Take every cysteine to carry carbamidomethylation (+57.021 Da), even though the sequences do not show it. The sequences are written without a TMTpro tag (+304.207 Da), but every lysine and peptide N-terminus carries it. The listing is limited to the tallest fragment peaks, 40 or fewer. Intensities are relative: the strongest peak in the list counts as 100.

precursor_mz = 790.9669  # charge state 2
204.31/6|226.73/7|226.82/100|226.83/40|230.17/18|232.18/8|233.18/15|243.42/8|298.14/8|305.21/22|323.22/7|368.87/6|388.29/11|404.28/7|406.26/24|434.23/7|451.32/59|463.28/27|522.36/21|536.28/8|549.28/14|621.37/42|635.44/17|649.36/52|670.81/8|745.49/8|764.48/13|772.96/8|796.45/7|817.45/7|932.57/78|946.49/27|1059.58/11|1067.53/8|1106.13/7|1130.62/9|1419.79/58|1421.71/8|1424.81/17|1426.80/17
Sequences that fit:
#1 TGWPAEIAK: 99%
Mods: only the fixed ones | Chemical formula: C61[13C]14H119N13[15N]4O19 | Theoretical neutral mass: 1579.9219 Da | Precursor error: -1.7 ppm | Backbone bonds with an ion: 7 of 8 | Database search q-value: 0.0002 | Source protein: TsaA-like domain-containing protein (Bd0451, Q6MQL4) | Location: 140-148 | Protein's organism: Bdellovibrio bacteriovorus | Measured neutral mass: 1579.919 Da
Labelled peaks: 451.32 y1, 522.36 y2, 635.44 y3, 764.48 y4, 932.57 y6, 406.26 b1, 463.28 b2, 649.36 b3, 817.45 b5, 946.49 b6, 1059.58 b7, 1130.62 b8, 621.37 a3, 298.14 internal PAE, 305.21 whole tag

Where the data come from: The sample is from Bdellovibrio bacteriovorus HD100. The sample: strain: HD100 and K-12 MG1655; material: cell pellet; genotype: wild type; medium: Ca/HEPES buffer. The digestion used trypsin. The experiment used Orbitrap Fusion Lumos as its mass spectrometer.